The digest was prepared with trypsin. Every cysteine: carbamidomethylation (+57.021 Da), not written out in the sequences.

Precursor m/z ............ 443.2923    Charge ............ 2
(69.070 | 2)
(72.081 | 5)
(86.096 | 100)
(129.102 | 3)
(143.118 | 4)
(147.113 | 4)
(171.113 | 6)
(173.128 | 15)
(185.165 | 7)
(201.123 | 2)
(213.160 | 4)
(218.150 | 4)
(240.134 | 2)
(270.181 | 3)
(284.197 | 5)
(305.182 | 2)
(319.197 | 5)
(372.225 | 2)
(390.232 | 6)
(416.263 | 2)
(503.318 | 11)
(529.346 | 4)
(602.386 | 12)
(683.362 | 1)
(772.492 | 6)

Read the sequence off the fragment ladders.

The precursor ion (m/z 443.2923, charge 2+) has a neutral mass of 884.570 Da.

y series, read from the C-terminus, starting from water plus a proton (19.018):
y1 147.113: +128.095 = K
y2 218.150: +71.037 = A
y3 319.197: +101.047 = T
y4 390.232: +71.035 = A
y5 503.318: +113.086 = L/I
y6 602.386: +99.068 = V
y8 772.492: +170.106 = a gap that may be A + V, or G + L/I (this step gives no order)
The last y ion falls 113.09 short of MH+, which corresponds to L/I

Series: b; read from: N-terminus; start: a proton (1.007):
b2 171.113: +170.106 = a gap that may be A + V, or G + L/I (this step gives no order)
b3 284.197: +113.084 = L/I

Given the precursor mass, the b ion at 171.113 and the y ion at 772.492 break bonds that are 57.02 apart: G

The spectrum is assigned to LGIVLATAK, calculated mass 884.570 Da. These steps cannot tell L from I.

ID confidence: 99%
Identified fragments: 72.081 imm V; 86.096 imm L/I; 129.102 y1-H2O; 143.118 a2; 147.113 y1; 171.113 b2; 185.165 int. IV-CO; 201.123 y2-NH3; 213.160 int. IV; 218.150 y2; 270.181 int. GIV; 284.197 b3; 319.197 y3; 372.225 y4-H2O; 390.232 y4; 503.318 y5; 602.386 y6; 772.492 y8